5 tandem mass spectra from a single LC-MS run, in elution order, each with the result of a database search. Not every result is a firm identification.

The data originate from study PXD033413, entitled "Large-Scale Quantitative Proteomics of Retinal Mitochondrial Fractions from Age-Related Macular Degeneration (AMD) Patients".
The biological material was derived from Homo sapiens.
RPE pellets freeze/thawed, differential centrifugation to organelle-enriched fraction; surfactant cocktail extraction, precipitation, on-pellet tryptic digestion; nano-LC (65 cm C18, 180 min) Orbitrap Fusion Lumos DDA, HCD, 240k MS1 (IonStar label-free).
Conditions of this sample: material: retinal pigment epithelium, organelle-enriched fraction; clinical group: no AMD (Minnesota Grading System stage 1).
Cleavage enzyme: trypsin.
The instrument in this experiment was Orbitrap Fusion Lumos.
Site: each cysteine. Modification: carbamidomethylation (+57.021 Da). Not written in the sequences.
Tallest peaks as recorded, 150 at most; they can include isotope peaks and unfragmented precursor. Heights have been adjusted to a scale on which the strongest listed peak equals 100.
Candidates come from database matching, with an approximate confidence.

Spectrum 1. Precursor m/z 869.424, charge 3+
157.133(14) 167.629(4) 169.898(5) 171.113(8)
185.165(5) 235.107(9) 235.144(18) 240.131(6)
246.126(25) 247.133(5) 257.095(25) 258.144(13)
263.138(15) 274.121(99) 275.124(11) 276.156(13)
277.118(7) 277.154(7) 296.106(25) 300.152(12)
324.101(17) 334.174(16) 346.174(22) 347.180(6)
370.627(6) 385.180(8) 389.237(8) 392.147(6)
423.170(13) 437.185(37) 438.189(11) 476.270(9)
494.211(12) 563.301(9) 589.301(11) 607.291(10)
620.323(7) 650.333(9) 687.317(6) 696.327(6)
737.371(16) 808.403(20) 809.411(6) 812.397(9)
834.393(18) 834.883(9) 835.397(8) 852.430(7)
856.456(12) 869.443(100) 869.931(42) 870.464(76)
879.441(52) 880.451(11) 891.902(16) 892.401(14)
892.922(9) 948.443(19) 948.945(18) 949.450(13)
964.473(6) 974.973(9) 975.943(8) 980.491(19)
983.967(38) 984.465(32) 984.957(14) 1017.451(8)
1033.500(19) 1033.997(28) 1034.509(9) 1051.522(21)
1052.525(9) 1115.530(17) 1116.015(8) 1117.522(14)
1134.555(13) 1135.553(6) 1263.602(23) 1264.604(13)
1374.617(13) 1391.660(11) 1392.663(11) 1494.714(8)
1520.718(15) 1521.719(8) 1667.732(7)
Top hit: unassigned
Precursor neutral mass: 2605.250 Da

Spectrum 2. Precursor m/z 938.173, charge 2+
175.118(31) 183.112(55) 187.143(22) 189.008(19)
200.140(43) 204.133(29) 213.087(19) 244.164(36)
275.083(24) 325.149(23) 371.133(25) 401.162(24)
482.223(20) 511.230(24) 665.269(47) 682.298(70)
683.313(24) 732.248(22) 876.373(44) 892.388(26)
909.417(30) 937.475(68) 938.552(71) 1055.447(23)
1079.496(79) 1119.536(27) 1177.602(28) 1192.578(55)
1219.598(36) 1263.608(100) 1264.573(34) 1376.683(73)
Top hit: no reliable match
Precursor neutral mass: 1874.331 Da

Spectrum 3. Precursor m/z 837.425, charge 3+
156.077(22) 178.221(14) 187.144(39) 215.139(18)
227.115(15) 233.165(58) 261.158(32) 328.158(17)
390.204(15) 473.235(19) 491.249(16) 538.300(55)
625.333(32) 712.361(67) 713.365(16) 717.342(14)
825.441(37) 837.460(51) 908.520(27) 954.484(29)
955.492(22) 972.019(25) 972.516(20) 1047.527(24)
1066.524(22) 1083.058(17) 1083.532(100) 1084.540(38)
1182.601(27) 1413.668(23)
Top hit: not identified
Precursor neutral mass: 2509.253 Da

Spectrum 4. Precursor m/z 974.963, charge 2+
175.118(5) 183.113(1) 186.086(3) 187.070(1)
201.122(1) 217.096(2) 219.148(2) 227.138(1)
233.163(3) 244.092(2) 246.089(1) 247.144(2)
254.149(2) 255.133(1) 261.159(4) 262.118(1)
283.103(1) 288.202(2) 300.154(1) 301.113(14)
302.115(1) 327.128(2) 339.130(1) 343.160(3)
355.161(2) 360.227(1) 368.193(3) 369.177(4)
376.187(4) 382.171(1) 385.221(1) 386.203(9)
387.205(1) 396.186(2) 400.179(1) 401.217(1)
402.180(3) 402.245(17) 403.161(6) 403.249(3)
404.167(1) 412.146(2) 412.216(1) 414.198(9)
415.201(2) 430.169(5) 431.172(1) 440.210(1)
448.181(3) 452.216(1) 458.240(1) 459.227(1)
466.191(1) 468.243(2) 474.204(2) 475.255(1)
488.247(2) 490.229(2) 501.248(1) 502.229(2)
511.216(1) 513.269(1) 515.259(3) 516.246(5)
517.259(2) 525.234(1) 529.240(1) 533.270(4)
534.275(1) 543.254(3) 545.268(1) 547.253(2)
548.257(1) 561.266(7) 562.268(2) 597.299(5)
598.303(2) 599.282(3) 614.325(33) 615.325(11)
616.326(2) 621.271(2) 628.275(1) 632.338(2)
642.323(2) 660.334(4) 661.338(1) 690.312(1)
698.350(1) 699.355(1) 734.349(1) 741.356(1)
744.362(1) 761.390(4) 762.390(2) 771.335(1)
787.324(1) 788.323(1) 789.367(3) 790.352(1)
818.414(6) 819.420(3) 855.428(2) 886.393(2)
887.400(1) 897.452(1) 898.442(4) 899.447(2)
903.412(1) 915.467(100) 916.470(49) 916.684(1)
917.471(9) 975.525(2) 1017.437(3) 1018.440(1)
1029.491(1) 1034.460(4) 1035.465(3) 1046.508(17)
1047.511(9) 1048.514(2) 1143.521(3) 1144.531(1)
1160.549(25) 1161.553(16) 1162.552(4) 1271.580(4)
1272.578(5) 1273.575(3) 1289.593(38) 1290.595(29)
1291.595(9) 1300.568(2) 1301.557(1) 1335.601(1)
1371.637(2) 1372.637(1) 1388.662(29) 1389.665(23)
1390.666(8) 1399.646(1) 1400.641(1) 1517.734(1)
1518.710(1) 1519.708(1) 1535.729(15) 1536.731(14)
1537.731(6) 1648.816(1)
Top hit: no confident match
Precursor neutral mass: 1947.911 Da

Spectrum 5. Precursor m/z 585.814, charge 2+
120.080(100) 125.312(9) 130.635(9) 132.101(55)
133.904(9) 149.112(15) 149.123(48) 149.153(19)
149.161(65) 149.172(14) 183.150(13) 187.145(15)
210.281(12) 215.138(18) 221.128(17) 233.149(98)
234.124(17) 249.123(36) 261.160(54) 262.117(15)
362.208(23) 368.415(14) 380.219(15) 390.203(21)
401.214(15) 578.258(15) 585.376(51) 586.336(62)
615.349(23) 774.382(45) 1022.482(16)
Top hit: no confident match
Precursor neutral mass: 1169.613 Da